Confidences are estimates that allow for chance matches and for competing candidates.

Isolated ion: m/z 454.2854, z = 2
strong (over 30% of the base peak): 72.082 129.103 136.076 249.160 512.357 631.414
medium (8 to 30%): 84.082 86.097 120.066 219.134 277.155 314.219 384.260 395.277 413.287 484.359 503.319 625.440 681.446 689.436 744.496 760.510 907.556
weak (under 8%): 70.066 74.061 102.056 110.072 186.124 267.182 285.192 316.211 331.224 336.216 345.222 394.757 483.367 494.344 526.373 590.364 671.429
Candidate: YLKGKVVT
Match confidence: 0.99
Formula: C43H74N10O11
Share of listed intensity explained: 71%
Bond coverage: 6 of 7
Taxon: Homo sapiens
Order not fixed by the main ion series: G4-K5
Fragment assignments:
120.066: y1
219.134: y2
503.319: y5
631.414: y6
316.211: y6^2
744.496: y7
277.155: b2
590.364: b5
689.436: b6
345.222: b6^2
394.757: b7^2
102.056: y1-H2O
671.429: b6-H2O
336.216: b6-H2O^2
249.160: a2
907.556: parent
186.124: int(KG)
285.192: int(GKV)
314.219: int(KGK)
384.260: int(GKVV)
413.287: int(KGKV)
72.082: Imm-V
74.061: Imm-T
84.082: Imm-K-NH3
86.097: Imm-L/I
136.076: Imm-Y

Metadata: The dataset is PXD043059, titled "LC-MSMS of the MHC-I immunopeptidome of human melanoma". The sample was prepared from Homo sapiens. Sample conditions: extract: MHC class I immunoprecipitated peptides. Which protease was used? None; the peptides were measured undigested. Acquisition was done on orbitrap.